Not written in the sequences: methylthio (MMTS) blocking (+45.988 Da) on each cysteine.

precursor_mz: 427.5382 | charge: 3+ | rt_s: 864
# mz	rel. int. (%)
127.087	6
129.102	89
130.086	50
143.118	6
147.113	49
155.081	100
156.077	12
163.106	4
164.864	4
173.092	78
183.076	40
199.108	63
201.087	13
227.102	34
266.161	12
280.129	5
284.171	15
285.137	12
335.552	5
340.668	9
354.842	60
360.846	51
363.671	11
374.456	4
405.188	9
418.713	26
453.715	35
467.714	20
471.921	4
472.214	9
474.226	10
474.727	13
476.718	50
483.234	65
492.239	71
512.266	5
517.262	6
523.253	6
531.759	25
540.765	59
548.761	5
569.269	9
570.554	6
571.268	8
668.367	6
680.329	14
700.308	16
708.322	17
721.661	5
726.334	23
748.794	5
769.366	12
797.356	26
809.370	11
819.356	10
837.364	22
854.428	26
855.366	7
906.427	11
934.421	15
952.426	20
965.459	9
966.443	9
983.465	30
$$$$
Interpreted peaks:
| m/z | ion |
|---|---|
| 147.113 | y1 |
| 284.171 | y2 |
| 512.266 | y4 |
| 668.367 | y5 |
| 854.428 | y7 |
| 983.465 | y8 |
| 492.239 | y8++ |
| 540.765 | y9++ |
| 360.846 | y9+++ |
| 201.087 | b2 |
| 129.102 | y1-H2O |
| 130.086 | y1-NH3 |
| 266.161 | y2-H2O |
| 418.713 | y7-H2O++ |
| 965.459 | y8-H2O |
| 966.443 | y8-NH3 |
| 483.234 | y8-H2O++ |
| 531.759 | y9-H2O++ |
| 183.076 | b2-H2O |
| 280.129 | b3-H2O |
| 173.092 | a2 |
| 472.214 | internal-EGER |
| 569.269 | internal-PEGER |
Top hit: EAPEGERPMHK, probability 0.99
Modified residues: none
Chemical formula: C53H85N17O18S
Precursor mass error: -4.0 ppm
Cleavages seen: 7 of 10
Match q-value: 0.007
Organism: Marchantia polymorpha

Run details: The material is from Marchantia polymorpha. Protease: trypsin. The fragmentation method was HCD, and the measurements were made on Orbitrap Exploris 480.